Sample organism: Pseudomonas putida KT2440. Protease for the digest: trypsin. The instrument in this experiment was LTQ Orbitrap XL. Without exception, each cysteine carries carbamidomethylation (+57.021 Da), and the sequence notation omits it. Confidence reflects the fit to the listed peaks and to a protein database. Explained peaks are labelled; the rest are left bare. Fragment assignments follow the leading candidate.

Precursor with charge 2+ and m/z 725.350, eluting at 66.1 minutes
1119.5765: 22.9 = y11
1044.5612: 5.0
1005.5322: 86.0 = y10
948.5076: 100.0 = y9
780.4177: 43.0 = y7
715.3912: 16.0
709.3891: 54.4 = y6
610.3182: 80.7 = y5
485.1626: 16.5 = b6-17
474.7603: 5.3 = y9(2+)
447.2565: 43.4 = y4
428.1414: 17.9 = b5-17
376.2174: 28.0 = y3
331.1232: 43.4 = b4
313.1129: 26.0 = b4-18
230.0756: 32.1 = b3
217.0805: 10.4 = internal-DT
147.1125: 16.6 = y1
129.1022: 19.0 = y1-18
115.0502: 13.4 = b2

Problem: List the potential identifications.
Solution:
1. GGDTNGPAAVYATQK [0.99]

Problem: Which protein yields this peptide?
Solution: Sugar ABC transporter, periplasmic sugar-binding protein (PP_2264, Q88KM6), residues 304 to 318.